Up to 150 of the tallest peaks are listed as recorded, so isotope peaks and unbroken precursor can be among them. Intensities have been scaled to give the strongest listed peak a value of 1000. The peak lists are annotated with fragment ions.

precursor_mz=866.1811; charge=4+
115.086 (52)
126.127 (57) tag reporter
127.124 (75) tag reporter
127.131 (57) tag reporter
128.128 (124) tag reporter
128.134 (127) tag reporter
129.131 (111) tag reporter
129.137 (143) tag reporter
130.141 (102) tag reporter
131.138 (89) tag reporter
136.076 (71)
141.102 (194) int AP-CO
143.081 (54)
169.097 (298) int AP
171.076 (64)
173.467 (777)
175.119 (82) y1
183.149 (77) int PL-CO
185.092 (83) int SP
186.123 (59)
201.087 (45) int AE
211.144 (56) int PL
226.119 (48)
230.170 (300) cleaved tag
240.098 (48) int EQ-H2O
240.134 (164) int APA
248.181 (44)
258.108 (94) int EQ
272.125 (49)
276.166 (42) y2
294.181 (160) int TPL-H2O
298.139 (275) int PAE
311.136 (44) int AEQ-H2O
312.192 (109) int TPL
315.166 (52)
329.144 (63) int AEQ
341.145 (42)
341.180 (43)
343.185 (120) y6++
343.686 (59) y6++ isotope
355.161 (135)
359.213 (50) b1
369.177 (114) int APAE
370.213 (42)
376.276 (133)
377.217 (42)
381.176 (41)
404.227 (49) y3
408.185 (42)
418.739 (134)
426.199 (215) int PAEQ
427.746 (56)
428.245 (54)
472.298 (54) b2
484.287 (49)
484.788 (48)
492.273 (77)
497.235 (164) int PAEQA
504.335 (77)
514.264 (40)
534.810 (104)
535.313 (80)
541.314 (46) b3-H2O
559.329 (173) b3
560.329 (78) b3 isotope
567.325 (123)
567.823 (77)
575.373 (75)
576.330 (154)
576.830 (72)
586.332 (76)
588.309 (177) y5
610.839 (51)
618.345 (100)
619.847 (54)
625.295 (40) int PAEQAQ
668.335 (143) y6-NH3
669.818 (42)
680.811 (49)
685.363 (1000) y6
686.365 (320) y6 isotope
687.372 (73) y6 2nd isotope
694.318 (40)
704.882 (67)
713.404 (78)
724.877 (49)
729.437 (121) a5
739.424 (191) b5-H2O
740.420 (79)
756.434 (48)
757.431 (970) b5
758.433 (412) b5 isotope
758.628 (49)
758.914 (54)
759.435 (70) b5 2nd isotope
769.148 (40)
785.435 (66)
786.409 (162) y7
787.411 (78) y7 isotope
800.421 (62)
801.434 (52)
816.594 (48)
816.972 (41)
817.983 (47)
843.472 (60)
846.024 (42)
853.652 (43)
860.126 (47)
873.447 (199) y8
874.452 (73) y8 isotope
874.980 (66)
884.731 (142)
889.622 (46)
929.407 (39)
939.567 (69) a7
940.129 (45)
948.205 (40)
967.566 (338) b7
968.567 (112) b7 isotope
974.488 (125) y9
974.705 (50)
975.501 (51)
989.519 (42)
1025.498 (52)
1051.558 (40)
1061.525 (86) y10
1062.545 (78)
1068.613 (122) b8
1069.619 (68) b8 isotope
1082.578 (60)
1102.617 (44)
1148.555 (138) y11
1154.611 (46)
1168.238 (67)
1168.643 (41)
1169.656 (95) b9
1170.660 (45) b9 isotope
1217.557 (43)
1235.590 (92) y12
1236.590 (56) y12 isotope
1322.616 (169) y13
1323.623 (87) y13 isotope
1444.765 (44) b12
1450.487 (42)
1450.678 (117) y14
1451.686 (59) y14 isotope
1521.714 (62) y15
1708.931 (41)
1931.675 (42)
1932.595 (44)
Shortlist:
- [TMT6plex]-EISPTPLTTSTSAPAEQAQSSSSTSTPPSQTR [high]
Modified residues: a TMT 6/10/11-plex tag on the N-terminus | Molecular formula: C140[13C]4H238N39[15N]O58 | Protein's organism: Chaetomium thermophilum | Order not shown by the fragments: P4-T5, P6-L7, S10-S12, A13-Q17, P28-S29

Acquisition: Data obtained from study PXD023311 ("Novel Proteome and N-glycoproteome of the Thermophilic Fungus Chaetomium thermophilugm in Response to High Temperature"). Organism of origin: Thermochaetoides thermophila. Experimental condition: strain: CGMCC 3.17990; material: mycelium; medium: CCM medium; time: 3 days growth; temperature: 30, 50 and 55 °C mixed in one TMT set; fraction: 1. The proteins were cleaved with trypsin. Mass spectrometer Q Exactive Plus, fragmentation HCD.